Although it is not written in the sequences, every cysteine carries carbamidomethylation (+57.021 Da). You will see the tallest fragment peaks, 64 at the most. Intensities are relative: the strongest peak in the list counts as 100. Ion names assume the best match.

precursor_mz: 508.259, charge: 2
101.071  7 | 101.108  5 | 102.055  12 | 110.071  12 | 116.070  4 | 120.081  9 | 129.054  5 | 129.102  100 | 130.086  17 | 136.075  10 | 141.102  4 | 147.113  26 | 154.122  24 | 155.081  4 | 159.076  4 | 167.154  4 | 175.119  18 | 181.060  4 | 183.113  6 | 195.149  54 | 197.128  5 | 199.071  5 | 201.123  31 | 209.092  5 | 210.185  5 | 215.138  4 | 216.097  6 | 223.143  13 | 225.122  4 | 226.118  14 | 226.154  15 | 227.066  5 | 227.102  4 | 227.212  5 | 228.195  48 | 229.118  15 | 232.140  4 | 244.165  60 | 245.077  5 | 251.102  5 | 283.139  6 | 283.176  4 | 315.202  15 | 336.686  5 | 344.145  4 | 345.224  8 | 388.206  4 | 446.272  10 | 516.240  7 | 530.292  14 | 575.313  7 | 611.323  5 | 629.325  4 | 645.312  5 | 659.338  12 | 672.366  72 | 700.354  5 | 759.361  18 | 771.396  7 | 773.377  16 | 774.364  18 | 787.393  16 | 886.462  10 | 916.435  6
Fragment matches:
immonium E 102.055
y_1 175.119
a_2 201.123
b_2 229.118
y_6^2 336.686
b_3 344.145
y_3 345.224
y_4 446.272
y_5 575.313
y_6 672.366
y_7 787.393
y_8 916.435
Possible peptides: {"VEDPETGLR": "very high"}
Modifications: none
Formula: C42H70N12O17
Monoisotopic mass: 1014.4982 Da
Explained intensity: 23%
Species: Mus musculus
Measured neutral mass: 1014.503 Da
Specificity: one end was not made by the enzyme
Order taken from the database: G7-L8

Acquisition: The material is from Mus musculus. Protein cleavage by trypsin. How were the spectra acquired? On Q Exactive HF, using HCD.